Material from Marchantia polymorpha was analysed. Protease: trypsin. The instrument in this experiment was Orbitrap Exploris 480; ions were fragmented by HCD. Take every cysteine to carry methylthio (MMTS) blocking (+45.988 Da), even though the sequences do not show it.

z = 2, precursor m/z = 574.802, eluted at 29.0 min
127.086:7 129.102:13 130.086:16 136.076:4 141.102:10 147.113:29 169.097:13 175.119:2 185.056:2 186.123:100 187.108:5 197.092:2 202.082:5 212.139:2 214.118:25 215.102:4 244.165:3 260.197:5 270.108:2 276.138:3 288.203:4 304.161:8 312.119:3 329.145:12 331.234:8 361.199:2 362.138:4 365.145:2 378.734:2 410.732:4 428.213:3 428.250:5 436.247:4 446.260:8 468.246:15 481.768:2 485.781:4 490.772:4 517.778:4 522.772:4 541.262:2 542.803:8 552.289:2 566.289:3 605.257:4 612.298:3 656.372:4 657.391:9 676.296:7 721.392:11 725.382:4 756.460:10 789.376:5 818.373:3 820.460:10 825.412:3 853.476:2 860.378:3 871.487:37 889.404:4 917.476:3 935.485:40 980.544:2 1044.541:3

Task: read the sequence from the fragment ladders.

Converting the precursor at m/z 574.802 (2+) to neutral mass gives 1147.589 Da.

Take water plus a proton (19.018) as the start and read the y series from the C-terminus:
y1 147.113: +128.095 = K
y2 260.197: +113.084 = L/I
y3 331.234: +71.037 = A
y4 446.260: +115.026 = D
y6 721.392: +275.132 = maybe F + Q, or K + M(+15.99); order not shown
y7 820.460: +99.068 = V
y8 935.485: +115.025 = D
Mass difference, last y ion to MH+: 213.11 = maybe G + R, or N + V; order not shown

Reading the b ions from the N-terminus, with a proton (1.007) as the start:
b2 214.118: +213.111 = maybe G + R, or N + V; order not shown
b3 329.145: +115.027 = D
b4 428.213: +99.068 = V
b(n) 818.373: +390.160 = a stretch of undetermined residues
b(n) 889.404: +71.031 = A
Taking water and the last b ion from MH+ leaves 241.18 = maybe K + L/I; order not shown

That gives [gap 213.111]DV[gap 275.132]DALK; these steps do not settle the rest. L = Leu or Ile.

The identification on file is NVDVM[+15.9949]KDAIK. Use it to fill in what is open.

The gap of 213.111 is NV, calculated 213.111.
The gap of 275.132 is M[+15.9949]K, calculated 275.130.
Peptide mass: 1147.591 Da (calculated).

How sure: 99%
Peak identities: {"y1-H2O": 129.102, "y1-NH3": 130.086, "y1": 147.113, "a2": 186.123, "int(VD-CO)": 187.108, "b2-NH3": 197.092, "b2": 214.118, "int(VD)": 215.102, "y2": 260.197, "int(M[+15.9949]K)": 276.138, "b3-NH3": 312.119, "b3": 329.145, "y3": 331.234, "y6++": 361.199, "int(DVM[+15.9949])": 362.138, "y7-CH4SO++": 378.734, "y7++": 410.732, "b4": 428.213, "y4-H2O": 428.250, "y8-CH4SO++": 436.247, "y4": 446.260, "y8++": 468.246, "y9-CH4SO++": 485.781, "y9++": 517.778, "parent-CH4SO++": 542.803, "parent-NH3++": 566.289, "y6-CH4SO": 657.391, "y6": 721.392, "y7-CH4SO": 756.460, "b7": 818.373, "y7": 820.460, "b8-CH4SO": 825.412, "y8-CH4SO": 871.487, "b8": 889.404, "y8-H2O": 917.476, "y8": 935.485}